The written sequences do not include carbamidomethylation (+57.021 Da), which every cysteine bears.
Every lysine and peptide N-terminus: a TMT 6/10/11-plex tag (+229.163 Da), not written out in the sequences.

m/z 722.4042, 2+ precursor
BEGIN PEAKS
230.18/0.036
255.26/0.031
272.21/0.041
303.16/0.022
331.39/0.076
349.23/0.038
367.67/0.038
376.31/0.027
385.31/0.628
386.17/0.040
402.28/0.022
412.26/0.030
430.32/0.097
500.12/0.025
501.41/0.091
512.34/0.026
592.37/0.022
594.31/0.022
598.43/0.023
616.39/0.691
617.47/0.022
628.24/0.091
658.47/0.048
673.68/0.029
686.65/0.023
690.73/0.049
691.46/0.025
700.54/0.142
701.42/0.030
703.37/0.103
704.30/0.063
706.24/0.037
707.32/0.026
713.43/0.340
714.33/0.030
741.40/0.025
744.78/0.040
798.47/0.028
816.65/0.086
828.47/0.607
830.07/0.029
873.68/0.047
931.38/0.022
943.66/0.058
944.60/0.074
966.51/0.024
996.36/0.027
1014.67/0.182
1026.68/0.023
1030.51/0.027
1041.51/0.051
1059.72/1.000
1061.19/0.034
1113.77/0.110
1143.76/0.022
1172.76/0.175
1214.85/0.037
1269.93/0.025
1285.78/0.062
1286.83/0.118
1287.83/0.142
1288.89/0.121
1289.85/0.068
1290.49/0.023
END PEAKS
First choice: TVADSIGADLPR
ID confidence: 99%
Molecular formula: C59[13C]4H107N16[15N]O21; Monoisotopic mass: 1442.7932 Da; Explained intensity: 76%; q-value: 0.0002; Protein match: Threonine synthase (PAPYR_2661, A0ABQ8UNS8); Residues: 312-323; Protein's organism: Paratrimastix pyriformis; Precursor neutral mass: 1442.794 Da
Ions assigned:
255.26	y2-NH3+
272.21	y2+
303.16	a1+
331.39	b1+
385.31	y3+
386.17	y3+ isotope
402.28	a2+
412.26	b2-H2O+
430.32	b2+
501.41	b3+
598.43	b4-H2O+
616.39	b4+
617.47	b4+ isotope
628.24	y6+
703.37	b5+
713.43	prec-H2O++
741.40	y7+
798.47	b6-H2O+
816.65	b6+
828.47	y8+
873.68	b7+
943.66	y9+
944.60	b8+
1014.67	y10+
1041.51	b9-H2O+
1059.72	b9+
1113.77	y11+
1172.76	b10+
1269.93	b11+

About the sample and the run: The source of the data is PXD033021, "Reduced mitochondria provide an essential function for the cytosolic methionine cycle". Sample source (organism): Paratrimastix pyriformis. The sample: material: cells; tmt channels: differential centrifugation subcellular fractions (LOPIT). Digestion protease: trypsin. Run on Orbitrap Fusion, fragmented with CID. The fragment scans are low resolution (about ±0.5 m/z).